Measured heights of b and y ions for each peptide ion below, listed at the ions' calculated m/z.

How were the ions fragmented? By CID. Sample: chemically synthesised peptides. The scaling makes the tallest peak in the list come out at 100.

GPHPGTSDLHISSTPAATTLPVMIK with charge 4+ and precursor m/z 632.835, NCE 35
587.359 / 100 = y5
813.897 / 48 = b17^2+
778.379 / 48 = b16^2+
700.443 / 47 = y6
542.934 / 39 = b17^3+
749.321 / 32 = b8
694.334 / 25 = b14^2+
801.490 / 24 = y7
914.945 / 17 = b19^2+
610.299 / 15 = b19^3+
864.421 / 14 = b18^2+
556.778 / 12 = b11^2+
794.742 / 12 = b24^3+
757.048 / 11 = b23^3+
500.236 / 10 = b10^2+
902.538 / 8 = y8
519.255 / 8 = b16^3+
547.262 / 6 = b6
600.294 / 6 = b12^2+
647.994 / 5 = b20^3+
294.183 / 4 = y5^2+
292.140 / 4 = b3
643.810 / 4 = b13^2+
274.135 / 3 = b6^2+
680.345 / 3 = b21^3+
522.810 / 3 = y10^2+
401.249 / 3 = y7^2+
713.367 / 3 = b22^3+
487.291 / 3 = y9^2+
862.405 / 3 = b9
350.725 / 2 = y6^2+
495.576 / 2 = b15^3+
973.575 / 2 = y9
391.237 / 2 = y3
490.306 / 2 = y4
714.049 / 2 = y21^3+
1135.068 / 2 = b23^2+
260.197 / 2 = y2
621.860 / 1 = y12^2+
746.400 / 1 = y22^3+
765.434 / 1 = y15^2+
446.215 / 1 = b5
389.193 / 1 = b4
833.963 / 1 = y16^2+
665.376 / 1 = y13^2+
371.521 / 1 = b11^3+
824.437 / 1 = y24^3+
742.860 / 1 = b15^2+
431.706 / 1 = b9^2+
1044.612 / 1 = y10
661.359 / 1 = y19^3+
999.464 / 1 = b10
890.505 / 1 = y17^2+
429.542 / 1 = b13^3+
245.657 / 1 = y4^2+
195.100 / 1 = b4^2+
375.164 / 1 = b8^2+
1112.548 / 1 = b11
1387.660 / 1 = b14
991.535 / 1 = y19^2+
1020.013 / 1 = b21^2+

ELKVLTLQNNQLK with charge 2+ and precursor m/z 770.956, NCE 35
1071.616 / 100 = y9
958.532 / 88 = y8
744.400 / 56 = y6
649.893 / 53 = y11^2+
706.435 / 45 = y12^2+
1170.684 / 45 = y10
857.484 / 39 = y7
470.297 / 32 = b4
616.341 / 25 = y5
583.381 / 24 = b5
1394.800 / 18 = b12
925.572 / 15 = b8
697.904 / 15 = b12^2+
797.513 / 14 = b7
684.429 / 14 = b6
641.362 / 13 = b11^2+
371.229 / 10 = b3
502.298 / 9 = y4
342.718 / 8 = b6^2+
1153.658 / 8 = b10
1039.615 / 7 = b9
260.197 / 3 = y2
577.332 / 3 = b10^2+
520.311 / 3 = b9^2+
399.260 / 2 = b7^2+
1298.779 / 2 = y11
536.311 / 2 = y9^2+
1281.716 / 2 = b11
388.255 / 2 = y3
243.134 / 1 = b2
1411.863 / 1 = y12
429.246 / 1 = y7^2+
463.289 / 1 = b8^2+

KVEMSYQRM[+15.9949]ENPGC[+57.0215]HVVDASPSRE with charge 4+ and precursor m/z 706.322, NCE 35
860.411 / 100 = y8
646.315 / 60 = y6
865.706 / 50 = y22^3+
866.408 / 47 = b7
761.342 / 44 = y7
687.982 / 32 = b17^3+
932.400 / 29 = b15^2+
726.324 / 27 = b18^3+
575.278 / 16 = y5
575.286 / 16 = b5
488.246 / 16 = y4
488.254 / 16 = b4
649.797 / 16 = b10^2+
863.871 / 16 = b14^2+
822.691 / 14 = y21^3+
959.479 / 13 = y9
750.000 / 11 = y19^3+
750.003 / 11 = b19^3+
600.926 / 9 = y16^3+
657.299 / 8 = y12^2+
900.886 / 8 = y16^2+
548.773 / 7 = y10^2+
779.011 / 7 = y20^3+
779.014 / 7 = b20^3+
783.856 / 6 = b13^2+
576.250 / 6 = b14^3+
1096.538 / 3 = y10
585.276 / 3 = b9^2+
981.935 / 3 = b16^2+
695.646 / 2 = y18^3+
471.548 / 2 = b11^3+
357.213 / 2 = b3
511.758 / 1 = b8^2+
755.345 / 1 = b12^2+
738.349 / 1 = b6
840.375 / 1 = b22^3+
811.365 / 1 = b21^3+
827.368 / 1 = y15^2+
391.194 / 1 = y3
1031.469 / 1 = b17^2+
228.171 / 1 = b2
1124.497 / 1 = y19^2+
1124.501 / 1 = b19^2+
341.508 / 1 = b8^3+
1169.544 / 1 = b9
1168.013 / 1 = y20^2+
1168.017 / 1 = b20^2+
480.243 / 1 = y9^2+
503.899 / 1 = b12^3+
430.709 / 1 = y8^2+
1022.509 / 1 = b8
1088.982 / 1 = b18^2+
1233.533 / 1 = y21^2+
978.936 / 1 = y17^2+
706.818 / 1 = b11^2+
1412.630 / 1 = b11
304.162 / 1 = y2
1410.643 / 1 = y13
244.627 / 1 = y4^2+
244.631 / 1 = b4^2+
381.175 / 1 = y7^2+
433.534 / 1 = b10^3+
438.535 / 1 = y12^3+
419.528 / 1 = y11^3+
1256.569 / 1 = y11
288.143 / 1 = y5^2+
288.147 / 1 = b5^2+
508.900 / 1 = y14^3+
1313.590 / 1 = y12
390.520 / 1 = b9^3+
366.184 / 1 = y10^3+
1216.543 / 1 = b21^2+
1298.587 / 1 = b10
1509.682 / 1 = b12
1524.686 / 1 = y14
705.825 / 1 = y13^2+
1653.729 / 1 = y15

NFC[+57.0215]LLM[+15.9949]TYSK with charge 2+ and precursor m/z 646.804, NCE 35
1031.490 / 100 = y8
758.375 / 48 = y6
871.459 / 35 = y7
234.145 / 30 = y2
498.256 / 29 = y4
589.783 / 25 = y9^2+
516.249 / 23 = y8^2+
535.233 / 18 = b4
262.119 / 17 = b2
422.149 / 16 = b3
1059.464 / 12 = b8
1146.496 / 11 = b9
795.353 / 11 = b6
397.208 / 11 = y3
379.691 / 8 = y6^2+
896.400 / 7 = b7
436.233 / 5 = y7^2+
1178.558 / 1 = y9
648.317 / 1 = b5

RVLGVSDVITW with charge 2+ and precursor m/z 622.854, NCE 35
939.562 / 100 = b9
306.145 / 66 = y2
520.809 / 65 = b10^2+
1040.610 / 58 = b10
205.097 / 27 = y1
826.478 / 25 = b8
525.351 / 23 = b5
470.285 / 13 = b9^2+
720.356 / 12 = y6
419.229 / 9 = y3
413.743 / 5 = b8^2+
727.410 / 4 = b7
612.383 / 3 = b6
369.261 / 3 = b3
876.446 / 2 = y8
263.179 / 2 = b5^2+
518.297 / 2 = y4
989.530 / 2 = y9
426.282 / 1 = b4
256.177 / 1 = b2
819.425 / 1 = y7
633.324 / 1 = y5
364.208 / 1 = b7^2+
1088.599 / 1 = y10

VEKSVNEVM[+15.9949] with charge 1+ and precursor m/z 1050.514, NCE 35
885.468 / 100 = b8
657.357 / 49 = b6
786.399 / 37 = b7
822.403 / 29 = y7
543.314 / 11 = b5
508.207 / 9 = y4
694.308 / 8 = y6
607.276 / 4 = y5
951.445 / 4 = y8
444.245 / 2 = b4
357.213 / 2 = b3
394.164 / 1 = y3

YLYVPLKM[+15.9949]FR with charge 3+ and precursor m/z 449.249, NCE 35
535.297 / 100 = y8^2+
440.218 / 13 = b3
591.839 / 12 = y9^2+
277.155 / 10 = b2
404.231 / 8 = y6^2+
175.119 / 2 = y1
807.455 / 1 = y6
597.318 / 1 = y4
235.115 / 1 = y3^2+
355.705 / 1 = y5^2+
710.402 / 1 = y5
586.315 / 1 = b9^2+
636.339 / 1 = b5
453.765 / 1 = y7^2+
749.423 / 1 = b6
322.187 / 1 = y2
539.286 / 1 = b4
469.223 / 1 = y3
299.163 / 1 = y4^2+
161.597 / 1 = y2^2+

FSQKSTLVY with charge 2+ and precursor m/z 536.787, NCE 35
891.493 / 100 = b8
446.250 / 50 = b8^2+
792.425 / 38 = b7
182.081 / 33 = y1
281.150 / 14 = y2
838.467 / 8 = y7
396.716 / 6 = b7^2+
491.261 / 6 = b4
679.341 / 5 = b6
419.737 / 4 = y7^2+
710.408 / 4 = y6
235.108 / 2 = b2
394.234 / 2 = y3
582.313 / 2 = y5
363.166 / 1 = b3
925.499 / 1 = y8
578.293 / 1 = b5
495.281 / 1 = y4
463.253 / 1 = y8^2+
340.174 / 1 = b6^2+

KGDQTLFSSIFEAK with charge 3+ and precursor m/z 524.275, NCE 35
494.261 / 100 = y4
643.341 / 66 = b6
464.742 / 54 = y8^2+
530.257 / 46 = b5
781.409 / 41 = y7
928.477 / 35 = y8
395.708 / 28 = b7^2+
391.208 / 27 = y7^2+
694.377 / 26 = y6
607.345 / 25 = y5
322.174 / 22 = b6^2+
790.409 / 21 = b7
439.224 / 19 = b8^2+
347.193 / 15 = y3
347.692 / 15 = y6^2+
612.817 / 12 = b11^2+
677.338 / 11 = b12^2+
539.282 / 10 = b10^2+
218.150 / 9 = y2
964.473 / 7 = b9
877.441 / 6 = b8
482.740 / 6 = b9^2+
304.176 / 5 = y5^2+
712.856 / 4 = b13^2+
429.209 / 3 = b4
265.632 / 3 = b5^2+
721.862 / 2 = y13^2+
215.108 / 1 = b4^2+
1077.557 / 1 = b10
301.151 / 1 = b3
247.634 / 1 = y4^2+
186.124 / 1 = b2
635.838 / 1 = y11^2+
1041.562 / 1 = y9
174.100 / 1 = y3^2+
521.284 / 1 = y9^2+
147.113 / 1 = y1

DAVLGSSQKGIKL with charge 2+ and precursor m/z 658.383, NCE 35
917.541 / 100 = y9
1056.568 / 92 = b11
515.816 / 54 = y10^2+
600.869 / 47 = y12^2+
1030.625 / 42 = y10
286.140 / 32 = b3
565.351 / 30 = y11^2+
860.520 / 23 = y8
260.197 / 22 = y2
773.488 / 16 = y7
430.302 / 14 = y4
592.835 / 11 = b12^2+
558.397 / 10 = y5
943.484 / 10 = b10
459.274 / 9 = y9^2+
399.224 / 8 = b4
630.309 / 7 = b7
456.245 / 5 = b5
543.277 / 5 = b6
686.456 / 5 = y6
187.071 / 4 = b2
758.368 / 4 = b8
886.463 / 4 = b9
373.281 / 3 = y3
528.788 / 2 = b11^2+
1129.694 / 2 = y11
472.246 / 1 = b10^2+
1184.663 / 1 = b12
387.248 / 1 = y7^2+
1200.731 / 1 = y12

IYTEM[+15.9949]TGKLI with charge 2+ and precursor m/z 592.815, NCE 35
527.268 / 100 = b9^2+
536.273 / 57 = y9^2+
940.444 / 34 = b8
908.476 / 26 = y8
470.726 / 23 = b8^2+
1053.529 / 15 = b9
245.186 / 14 = y2
531.350 / 10 = y5
430.302 / 8 = y4
812.349 / 8 = b7
277.155 / 8 = b2
373.281 / 6 = y3
654.280 / 4 = b5
507.245 / 4 = b4
404.218 / 3 = y7^2+
378.202 / 3 = b3
755.328 / 3 = b6
454.742 / 3 = y8^2+
678.385 / 3 = y6
807.428 / 3 = y7
1071.539 / 3 = y9
266.179 / 1 = y5^2+

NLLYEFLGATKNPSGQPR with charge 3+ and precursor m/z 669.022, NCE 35
641.337 / 100 = y6
889.465 / 50 = y16^2+
633.324 / 49 = b5
755.379 / 44 = y7
625.843 / 40 = b11^2+
832.923 / 33 = y15^2+
682.864 / 25 = b12^2+
780.393 / 21 = b6
613.336 / 19 = y12^2+
893.477 / 18 = b7
774.906 / 17 = b14^2+
341.218 / 16 = b3
544.284 / 16 = y5
883.474 / 15 = y8
504.282 / 14 = b4
321.172 / 13 = y6^2+
751.392 / 13 = y14^2+
457.252 / 12 = y4
915.973 / 10 = b17^2+
731.390 / 10 = b13^2+
528.283 / 10 = y10^2+
1250.678 / 10 = b11
442.241 / 9 = y8^2+
378.193 / 9 = y7^2+
686.870 / 9 = y13^2+
803.417 / 9 = b15^2+
867.446 / 8 = b16^2+
1122.583 / 8 = b10
950.498 / 6 = b8
272.172 / 5 = y2
228.134 / 5 = b2
1021.535 / 4 = b9
400.230 / 4 = y3
1364.721 / 4 = b12
1112.581 / 3 = y11
229.130 / 3 = y4^2+
1225.665 / 1 = y12
1055.559 / 1 = y10
1548.806 / 1 = b14
984.522 / 1 = y9
1372.733 / 1 = y13

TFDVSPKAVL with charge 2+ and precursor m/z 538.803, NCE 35
828.483 / 100 = y8
614.387 / 70 = y6
945.504 / 69 = b9
364.150 / 33 = b3
249.123 / 31 = b2
463.219 / 30 = b4
527.355 / 28 = y5
713.456 / 26 = y7
473.256 / 22 = b9^2+
846.436 / 19 = b8
550.251 / 12 = b5
423.721 / 4 = b8^2+
231.170 / 3 = y2
430.302 / 3 = y4
488.279 / 2 = y9^2+
775.398 / 2 = b7
414.745 / 2 = y8^2+
302.207 / 1 = y3
647.304 / 1 = b6
975.551 / 1 = y9
388.203 / 1 = b7^2+
264.181 / 1 = y5^2+
357.231 / 1 = y7^2+